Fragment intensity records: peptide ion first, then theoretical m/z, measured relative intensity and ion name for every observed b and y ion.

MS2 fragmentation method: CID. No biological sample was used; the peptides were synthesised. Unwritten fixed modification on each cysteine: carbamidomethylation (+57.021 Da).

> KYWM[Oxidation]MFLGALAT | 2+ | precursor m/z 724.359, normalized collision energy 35
304.187;0.021 y3
375.224;0.021 y4
432.245;0.031 y5
478.245;0.021 b3
537.251;0.021 b8^2
545.329;0.052 y6
572.770;0.227 b9^2
625.280;0.082 b4
629.312;0.680 b10^2
664.830;1.000 b11^2
692.398;0.196 y7
756.321;0.072 b5
823.438;0.021 y8
903.389;0.113 b6
970.474;0.021 y9
1016.473;0.206 b7
1073.495;0.031 b8
1144.532;0.247 b9
1257.616;0.124 b10
1328.653;0.010 b11

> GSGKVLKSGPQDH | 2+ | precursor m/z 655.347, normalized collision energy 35
271.104;0.093 y2
330.177;0.186 b4
399.162;0.070 y3
429.246;0.488 b5
456.269;0.070 b10^2
496.215;0.209 y4
542.330;0.744 b6
553.237;0.302 y5
554.809;0.256 y10^2
577.812;0.930 b12^2
583.320;0.326 y11^2
626.836;0.233 y12^2
640.269;0.604 y6
670.425;0.256 b7
757.457;0.023 b8
768.363;0.512 y7
814.478;0.047 b9
881.448;0.628 y8
980.516;0.395 y9
1039.589;0.093 b11
1154.616;1.000 b12

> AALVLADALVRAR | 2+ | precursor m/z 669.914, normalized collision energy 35
246.156;0.040 y2
256.166;0.190 b3
343.227;0.610 y6^2
355.234;0.170 b4
400.741;0.040 y7^2
402.257;0.030 y3
436.259;0.030 y8^2
468.318;0.130 b5
492.801;0.090 y9^2
501.326;0.050 y4
539.355;0.120 b6
542.335;0.100 y10^2
547.340;0.020 b11^2
582.859;0.050 b12^2
598.877;0.110 y11^2
614.410;0.070 y5
634.396;0.060 y12^2
654.382;0.230 b7
685.447;1.000 y6
725.419;0.040 b8
800.474;0.100 y7
838.503;0.040 b9
871.511;0.130 y8
937.572;0.030 b10
984.595;0.110 y9
1083.663;0.020 y10
1093.673;0.070 b11
1164.710;0.120 b12

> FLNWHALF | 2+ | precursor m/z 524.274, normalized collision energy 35
166.086;0.312 y1
261.160;0.292 b2
279.170;0.104 y2
350.207;0.083 y3
375.203;0.188 b3
385.193;0.042 b6^2
441.735;0.958 b7^2
450.740;0.229 y7^2
487.266;0.188 y4
561.282;0.021 b4
673.346;0.125 y5
698.341;0.062 b5
769.378;0.208 b6
787.389;0.771 y6
882.462;1.000 b7
900.473;0.125 y7

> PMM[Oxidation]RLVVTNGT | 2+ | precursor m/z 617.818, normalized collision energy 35
229.101;0.020 b2
291.130;0.020 y3
372.698;0.070 b6^2
376.136;0.040 b3
392.178;0.140 y4
422.233;0.070 b7^2
430.253;0.020 y8^2
472.756;0.210 b8^2
491.246;0.230 y5
503.771;0.020 y9^2
529.778;0.440 b9^2
532.237;0.060 b4
558.289;0.560 b10^2
569.291;0.040 y10^2
590.314;0.160 y6
645.321;0.110 b5
703.398;0.020 y7
744.390;0.810 b6
843.458;1.000 b7
859.500;0.030 y8
944.506;0.240 b8
1006.535;0.070 y9
1058.549;0.030 b9
1115.570;0.020 b10
1137.575;0.010 y10

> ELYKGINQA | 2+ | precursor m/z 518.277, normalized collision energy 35
218.114;0.092 y2
243.134;0.231 b2
267.650;0.015 b4^2
296.160;0.015 b5^2
315.682;0.138 y6^2
332.156;0.523 y3
352.703;0.015 b6^2
397.214;0.062 y7^2
406.197;0.123 b3
409.724;0.077 b7^2
453.756;0.062 y8^2
473.753;1.000 b8^2
502.262;0.185 y5
534.292;0.015 b4
630.357;0.108 y6
704.398;0.200 b6
793.420;0.092 y7
818.441;0.031 b7

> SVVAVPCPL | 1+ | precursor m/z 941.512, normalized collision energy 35
357.213;0.010 b4
389.185;0.020 y3
456.282;0.050 b5
486.238;1.000 y4
585.307;0.040 y5
656.344;0.060 y6
713.365;0.090 b7
755.412;0.020 y7

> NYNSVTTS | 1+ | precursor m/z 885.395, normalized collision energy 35
278.114;0.164 b2
308.145;0.027 y3
392.156;0.192 b3
479.188;0.178 b4
494.246;0.041 y5
578.257;1.000 b5
608.289;0.123 y6
679.305;0.712 b6
771.352;0.068 y7
780.352;0.740 b7

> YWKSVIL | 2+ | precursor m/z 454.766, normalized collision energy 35
132.102;0.070 y1
245.186;0.186 y2
283.142;0.058 b4^2
332.676;0.047 b5^2
344.254;0.035 y3
350.150;0.640 b2
373.234;0.221 y6^2
389.218;0.523 b6^2
431.286;0.093 y4
478.245;0.012 b3
559.381;0.884 y5
565.277;0.058 b4
664.345;0.186 b5
745.461;0.012 y6
777.429;1.000 b6